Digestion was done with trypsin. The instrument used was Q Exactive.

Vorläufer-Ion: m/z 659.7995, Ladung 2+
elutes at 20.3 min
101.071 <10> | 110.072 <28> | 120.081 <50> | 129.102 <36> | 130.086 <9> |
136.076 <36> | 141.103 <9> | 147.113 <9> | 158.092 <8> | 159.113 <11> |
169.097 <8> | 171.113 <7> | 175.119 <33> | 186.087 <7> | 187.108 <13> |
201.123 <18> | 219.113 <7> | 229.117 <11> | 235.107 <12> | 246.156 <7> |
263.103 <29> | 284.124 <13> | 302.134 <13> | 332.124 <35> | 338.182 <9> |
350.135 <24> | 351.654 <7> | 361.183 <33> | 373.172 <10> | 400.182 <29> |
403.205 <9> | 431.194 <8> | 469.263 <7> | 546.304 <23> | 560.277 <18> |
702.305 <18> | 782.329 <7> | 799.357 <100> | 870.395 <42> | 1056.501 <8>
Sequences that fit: {"FDSVAPPEDGER": "99%"}
Modified residues: none
Formula: C56H83N15O22
Mass error: +0.6 ppm
Cleavages seen: 7 of 11
Observed mass: 1317.584 Da
Order not shown by the fragments: F1-D2, P7-D9, G10-E11
Annotation:
- y7, 799.357
- immonium F, 120.081
- y8, 870.395
- b3-H2O, 332.124
- y1, 175.119
- y3, 361.183
- b2, 263.103
- y7²⁺, 400.182
- b3, 350.135
- y6, 702.305
- internal SV, 187.108
- internal DSV-H2O, 284.124
- internal DSV, 302.134
- a2, 235.107
- internal SV-CO, 159.113
- internal DSVA, 373.172
- internal AP-CO, 141.103
- y10, 1056.501
- y1-NH3, 158.092
- b4-H2O, 431.194
- internal AP, 169.097
- y6²⁺, 351.654
- y7-NH3, 782.329
- internal VA, 171.113